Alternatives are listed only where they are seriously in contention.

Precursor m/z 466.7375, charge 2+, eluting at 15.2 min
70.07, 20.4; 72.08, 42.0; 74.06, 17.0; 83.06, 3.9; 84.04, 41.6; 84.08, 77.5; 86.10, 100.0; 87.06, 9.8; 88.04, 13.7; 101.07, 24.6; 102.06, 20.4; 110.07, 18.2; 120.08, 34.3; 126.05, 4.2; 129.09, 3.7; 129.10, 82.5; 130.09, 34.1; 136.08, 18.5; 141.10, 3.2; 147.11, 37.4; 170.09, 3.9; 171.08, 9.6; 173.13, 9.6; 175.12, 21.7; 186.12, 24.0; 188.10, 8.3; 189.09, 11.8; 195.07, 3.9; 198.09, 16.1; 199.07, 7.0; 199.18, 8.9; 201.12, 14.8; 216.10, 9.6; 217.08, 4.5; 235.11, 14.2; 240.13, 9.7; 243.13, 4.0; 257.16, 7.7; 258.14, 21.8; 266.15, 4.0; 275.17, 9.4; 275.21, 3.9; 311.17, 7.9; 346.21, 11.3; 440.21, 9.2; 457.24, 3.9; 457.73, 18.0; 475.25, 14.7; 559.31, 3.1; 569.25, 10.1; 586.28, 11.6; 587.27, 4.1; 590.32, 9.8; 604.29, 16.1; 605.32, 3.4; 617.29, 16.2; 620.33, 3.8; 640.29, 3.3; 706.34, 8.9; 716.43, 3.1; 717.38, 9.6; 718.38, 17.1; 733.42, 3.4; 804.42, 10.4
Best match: QSLEEAQK (0.99)
Molecular formula: C38H65N11O16
Error: -0.7 ppm
Explained intensity: 60%
Cleavages seen: 6 of 7
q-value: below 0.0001
Measured neutral mass: 931.460 Da
Residues the ladder does not order: Q1-S2
Marked peaks:
70.07, 20.4 [none]; 72.08, 42.0 [none]; 74.06, 17.0 [none]; 83.06, 3.9 [none]; 84.04, 41.6 [imm E-H2O]; 84.08, 77.5 [imm K-NH3]; 86.10, 100.0 [imm L/I]; 87.06, 9.8 [none]; 88.04, 13.7 [none]; 101.07, 24.6 [a(1)]; 102.06, 20.4 [imm E]; 110.07, 18.2 [none]; 120.08, 34.3 [none]; 126.05, 4.2 [none]; 129.09, 3.7 [none]; 129.10, 82.5 [y(1)-H2O]; 130.09, 34.1 [y(1)-NH3]; 136.08, 18.5 [none]; 141.10, 3.2 [none]; 147.11, 37.4 [y(1)]; 170.09, 3.9 [none]; 171.08, 9.6 [none]; 173.13, 9.6 [none]; 175.12, 21.7 [none]; 186.12, 24.0 [none]; 188.10, 8.3 [a(2)]; 189.09, 11.8 [none]; 195.07, 3.9 [none]; 198.09, 16.1 [b(2)-H2O]; 199.07, 7.0 [b(2)-NH3]; 199.18, 8.9 [none]; 201.12, 14.8 [none]; 216.10, 9.6 [b(2)]; 217.08, 4.5 [none]; 235.11, 14.2 [none]; 240.13, 9.7 [none]; 243.13, 4.0 [none]; 257.16, 7.7 [y(2)-H2O]; 258.14, 21.8 [y(2)-NH3]; 266.15, 4.0 [none]; 275.17, 9.4 [y(2)]; 275.21, 3.9 [none]; 311.17, 7.9 [b(3)-H2O]; 346.21, 11.3 [y(3)]; 440.21, 9.2 [b(4)-H2O]; 457.24, 3.9 [y(4)-H2O]; 457.73, 18.0 [precursor-H2O++]; 475.25, 14.7 [y(4)]; 559.31, 3.1 [none]; 569.25, 10.1 [b(5)-H2O]; 586.28, 11.6 [y(5)-H2O]; 587.27, 4.1 [b(5)]; 590.32, 9.8 [none]; 604.29, 16.1 [y(5)]; 605.32, 3.4 [none]; 617.29, 16.2 [none]; 620.33, 3.8 [none]; 640.29, 3.3 [b(6)-H2O]; 706.34, 8.9 [none]; 716.43, 3.1 [none]; 717.38, 9.6 [y(6)]; 718.38, 17.1 [none]; 733.42, 3.4 [none]; 804.42, 10.4 [none]

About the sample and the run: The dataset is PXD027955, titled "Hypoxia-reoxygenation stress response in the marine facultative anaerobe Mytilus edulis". Organism(s): Mytilus edulis. Sample details: material: digestive gland mitochondria; extract: phosphoprotein enrichment; treatment: hypoxia-reoxygenation (10 min anoxia, 15 min reoxygenation). Digested with trypsin. Measurements were performed with Q Exactive as the instrument.